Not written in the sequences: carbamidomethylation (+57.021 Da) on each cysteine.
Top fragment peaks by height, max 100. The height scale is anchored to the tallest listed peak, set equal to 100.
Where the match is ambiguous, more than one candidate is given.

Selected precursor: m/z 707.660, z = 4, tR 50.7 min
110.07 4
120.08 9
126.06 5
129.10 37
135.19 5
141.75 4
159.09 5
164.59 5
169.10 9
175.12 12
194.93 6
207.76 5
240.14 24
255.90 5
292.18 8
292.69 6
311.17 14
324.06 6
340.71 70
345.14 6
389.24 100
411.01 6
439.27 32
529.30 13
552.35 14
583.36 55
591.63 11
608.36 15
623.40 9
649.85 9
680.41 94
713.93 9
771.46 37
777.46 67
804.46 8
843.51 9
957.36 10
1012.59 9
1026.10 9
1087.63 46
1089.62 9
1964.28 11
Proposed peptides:
1. KDALTLSLSEQVAAALKPAAAPPPTPLR with an M+1 precursor: 90%
Mods: none
Calculated mass: 2825.6015 Da
Share of listed intensity explained: 69%
Source protein: Transcription factor JunD (JUND, P17535)
Position in protein: 47-74
Taxon: Homo sapiens
Precursor neutral mass: 2826.611 Da (M+1 peak)
Order not fixed by the main ion series: K1-T5, L6-V12, A13-L16, P18-A21, P24-L27
Peak identities: 169.10 (int(PA)) | 175.12 (y1+) | 240.14 (int(PAA)) | 292.18 (y5++) | 311.17 (int(PAAA)) | 340.71 (y6++) | 345.14 (int(SEQ)) | 389.24 (y7++) | 529.30 (b5+) | 583.36 (y5+) | 608.36 (y12++) | 680.41 (y6+) | 771.46 (y16++) | 777.46 (y7+) | 1087.63 (y11+)

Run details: Biological source: Homo sapiens. Proteins were subjected to digestion with trypsin. The spectra were recorded with HCD fragmentation.